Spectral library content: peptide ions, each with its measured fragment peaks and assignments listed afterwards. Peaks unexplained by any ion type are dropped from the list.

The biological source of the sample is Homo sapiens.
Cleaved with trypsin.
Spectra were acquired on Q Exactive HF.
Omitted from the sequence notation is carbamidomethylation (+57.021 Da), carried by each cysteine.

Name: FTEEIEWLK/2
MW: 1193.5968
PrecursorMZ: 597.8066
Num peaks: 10
147.112 896 y1
159.092 882 immonium W
221.127 999 a2
231.117 323 b2-18
249.120 268 b2
260.196 582 y2
446.272 425 y3
575.322 406 y4
946.483 658 y7
1047.520 240 y8
Confidence: near certain

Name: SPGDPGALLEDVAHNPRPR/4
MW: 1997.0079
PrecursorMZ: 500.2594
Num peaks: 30
155.081 146 PG internal
157.097 182 a2
175.118 278 y1
185.093 165 b2
226.119 251 PGA internal
245.076 100 ED internal
270.107 274 PGD internal
272.172 174 y2
339.200 157 PGAL internal
357.141 303 b4
388.722 166 y6^2
424.233 364 y7^2
473.771 783 y8^2
508.300 105 y4-17
522.772 103 y9-17^2
525.322 194 y4
531.280 972 y9^2
547.959 95 y15^3
564.242 115 b7-18
582.254 485 b7
586.809 275 y10-18^2
587.295 219 y10-17^2
595.806 999 y10^2
622.336 139 y5-17
639.376 103 y5
652.342 529 y11^2
695.330 330 b8
708.884 185 y12^2
772.924 241 y14^2
776.419 95 y6
Confidence: near certain